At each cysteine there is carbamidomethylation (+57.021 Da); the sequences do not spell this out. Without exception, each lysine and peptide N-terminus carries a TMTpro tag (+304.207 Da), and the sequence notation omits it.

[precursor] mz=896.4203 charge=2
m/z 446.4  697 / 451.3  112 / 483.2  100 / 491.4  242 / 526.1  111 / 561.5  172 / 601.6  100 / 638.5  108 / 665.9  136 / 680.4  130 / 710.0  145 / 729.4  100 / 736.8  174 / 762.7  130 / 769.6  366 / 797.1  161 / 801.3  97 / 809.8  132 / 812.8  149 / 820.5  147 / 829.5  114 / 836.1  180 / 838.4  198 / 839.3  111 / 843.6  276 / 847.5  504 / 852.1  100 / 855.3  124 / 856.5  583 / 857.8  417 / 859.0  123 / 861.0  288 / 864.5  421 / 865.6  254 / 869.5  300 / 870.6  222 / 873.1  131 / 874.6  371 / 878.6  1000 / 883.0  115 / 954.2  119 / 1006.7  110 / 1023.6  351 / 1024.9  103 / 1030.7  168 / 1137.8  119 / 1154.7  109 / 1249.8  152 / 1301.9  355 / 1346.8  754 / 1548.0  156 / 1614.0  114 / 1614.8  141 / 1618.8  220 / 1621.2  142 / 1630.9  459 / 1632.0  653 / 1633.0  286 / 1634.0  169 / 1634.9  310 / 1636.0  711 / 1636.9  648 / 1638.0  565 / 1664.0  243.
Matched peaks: 446.4 is y4+, 561.5 is y5+ +D, 762.7 is y7+ +SN, 1023.6 is y9+ +TC, 1154.7 is y10+ +M, 1301.9 is y11+ +F, 491.4 is b2+ +GE, 638.5 is b3+ +F, 769.6 is b4+ +M, 870.6 is b5+ +T, 1030.7 is b6+ +C, 1346.8 is b9+ +SND
Best match: GEFMTCSNDATVR
Confidence: 99%
Molecular formula: C67[13C]7H119N19[15N]2O26S2 | Calculated mass: 1790.8252 Da | Precursor error: +0.5 ppm | Intensity explained: 22% | Protein match: WD repeat-containing protein 70 (WDR70, Q9NW82) | Residues: 297-309 | Organism: Homo sapiens | Order taken from the database: G1-E2, S7-N8, A10-R13

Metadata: This one is from Homo sapiens. Proteins were digested with trypsin. Note that the data were acquired on Orbitrap Eclipse with CID fragmentation. MS2 resolution: low (0.5 m/z tolerance).